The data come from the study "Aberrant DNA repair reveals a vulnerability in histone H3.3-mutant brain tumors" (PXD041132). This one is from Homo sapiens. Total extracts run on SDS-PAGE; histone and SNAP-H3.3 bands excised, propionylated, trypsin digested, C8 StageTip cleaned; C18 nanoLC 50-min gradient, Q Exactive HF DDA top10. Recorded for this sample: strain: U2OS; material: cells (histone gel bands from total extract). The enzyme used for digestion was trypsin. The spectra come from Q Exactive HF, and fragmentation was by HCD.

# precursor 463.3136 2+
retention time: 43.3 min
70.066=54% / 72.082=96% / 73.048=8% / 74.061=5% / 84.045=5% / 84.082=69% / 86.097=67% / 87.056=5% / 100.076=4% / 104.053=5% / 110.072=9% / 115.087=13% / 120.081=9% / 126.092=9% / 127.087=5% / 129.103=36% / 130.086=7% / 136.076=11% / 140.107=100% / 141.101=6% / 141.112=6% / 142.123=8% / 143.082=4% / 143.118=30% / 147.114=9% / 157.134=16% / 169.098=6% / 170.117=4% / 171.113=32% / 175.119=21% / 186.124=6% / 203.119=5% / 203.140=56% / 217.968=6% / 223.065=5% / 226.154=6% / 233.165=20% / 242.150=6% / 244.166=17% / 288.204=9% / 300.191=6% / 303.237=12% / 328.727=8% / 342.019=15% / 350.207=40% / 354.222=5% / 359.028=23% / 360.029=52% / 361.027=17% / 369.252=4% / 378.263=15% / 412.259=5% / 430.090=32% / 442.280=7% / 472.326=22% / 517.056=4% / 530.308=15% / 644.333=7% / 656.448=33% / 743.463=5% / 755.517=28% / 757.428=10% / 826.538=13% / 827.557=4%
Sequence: VAVK(prop)K(prop)IR
Match probability: 90%
PTMs: propionylation on K4 and propionylation on K5
Theoretical neutral mass: 924.6120 Da
Precursor error: +0.7 ppm
Intensity explained: 31%
Bonds covered: 5 of 6
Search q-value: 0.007
Fragment matches: 72.082 imm V, 86.097 imm L/I, 143.118 a2, 171.113 b2, 175.119 y1, 288.204 y2, 328.727 y4++, 378.263 y5++, 472.326 y3, 656.448 y4, 755.517 y5